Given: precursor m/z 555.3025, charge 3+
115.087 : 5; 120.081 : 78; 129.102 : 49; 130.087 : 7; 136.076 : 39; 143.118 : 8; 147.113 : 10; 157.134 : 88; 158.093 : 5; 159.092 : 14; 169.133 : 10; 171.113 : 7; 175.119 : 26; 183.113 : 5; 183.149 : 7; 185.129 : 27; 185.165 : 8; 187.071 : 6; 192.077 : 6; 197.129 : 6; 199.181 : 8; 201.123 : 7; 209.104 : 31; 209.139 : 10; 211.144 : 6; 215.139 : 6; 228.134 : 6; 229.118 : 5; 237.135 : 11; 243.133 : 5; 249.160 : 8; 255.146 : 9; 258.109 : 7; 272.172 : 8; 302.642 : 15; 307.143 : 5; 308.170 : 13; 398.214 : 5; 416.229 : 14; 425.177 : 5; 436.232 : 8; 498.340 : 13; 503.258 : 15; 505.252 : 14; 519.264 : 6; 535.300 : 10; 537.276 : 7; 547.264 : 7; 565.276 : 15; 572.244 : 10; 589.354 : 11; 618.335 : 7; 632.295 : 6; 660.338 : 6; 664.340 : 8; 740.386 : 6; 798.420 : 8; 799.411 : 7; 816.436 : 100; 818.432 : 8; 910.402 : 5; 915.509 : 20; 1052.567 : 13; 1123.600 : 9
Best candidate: ALEGAVAHVPTLGWSR
Probability: 99%
Modifications: none | Theoretical neutral mass: 1662.8842 Da | Mass error: +0.9 ppm | Matched intensity: 41% | Organism: Echinococcus multilocularis | Neutral mass: 1662.886 Da | Stretches of unproven order: A1-L2, E3-V6, P10-T11, G13-S15
Interpreted peaks: a2 = 157.134, y1-17 = 158.093, imm(W) = 159.092, y1 = 175.119, b2 = 185.129, GAV internal = 228.134, EGA internal = 258.109, VAH internal = 308.170, y4 = 505.252, y5 = 618.335, y14^2 = 740.386, y7-18 = 798.420, y7-17 = 799.411, y7 = 816.436, y8 = 915.509, y9 = 1052.567, y10 = 1123.600

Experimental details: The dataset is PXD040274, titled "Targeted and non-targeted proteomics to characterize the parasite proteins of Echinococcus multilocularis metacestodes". The sample was obtained from Echinococcus multilocularis. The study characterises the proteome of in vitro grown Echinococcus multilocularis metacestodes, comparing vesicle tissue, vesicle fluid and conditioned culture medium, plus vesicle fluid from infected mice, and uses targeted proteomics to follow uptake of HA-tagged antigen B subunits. Recorded for this sample: material: metacestode vesicle tissue; method: nanoLC C18, Q Exactive, data-dependent label-free. The protease here was trypsin. The fragments were produced by HCD.